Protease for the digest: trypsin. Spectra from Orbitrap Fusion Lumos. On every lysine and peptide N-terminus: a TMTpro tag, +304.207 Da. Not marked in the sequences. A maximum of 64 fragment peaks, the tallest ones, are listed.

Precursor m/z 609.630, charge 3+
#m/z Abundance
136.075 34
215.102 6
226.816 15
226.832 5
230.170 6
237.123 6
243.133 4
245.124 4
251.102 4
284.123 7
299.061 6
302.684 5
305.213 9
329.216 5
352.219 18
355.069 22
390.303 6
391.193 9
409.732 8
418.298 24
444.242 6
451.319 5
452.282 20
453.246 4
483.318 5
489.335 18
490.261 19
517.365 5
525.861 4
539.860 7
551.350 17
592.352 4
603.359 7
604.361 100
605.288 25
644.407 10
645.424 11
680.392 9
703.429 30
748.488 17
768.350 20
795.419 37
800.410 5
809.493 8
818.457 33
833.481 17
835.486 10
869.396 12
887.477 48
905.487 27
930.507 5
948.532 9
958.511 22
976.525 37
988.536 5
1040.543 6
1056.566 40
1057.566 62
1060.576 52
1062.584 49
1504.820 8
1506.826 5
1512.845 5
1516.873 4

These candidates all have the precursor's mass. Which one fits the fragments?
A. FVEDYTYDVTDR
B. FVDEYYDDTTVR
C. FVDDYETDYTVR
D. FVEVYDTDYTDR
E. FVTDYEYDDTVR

A

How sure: 99%
Fragment ions: 136.075 (immonium Y) | 237.123 (y4-NH3(2+)) | 305.213 (tag ion) | 391.193 (y3) | 452.282 (b1) | 490.261 (y4) | 551.350 (b2) | 605.288 (y5) | 680.392 (b3) | 768.350 (y6) | 795.419 (b4) | 869.396 (y7)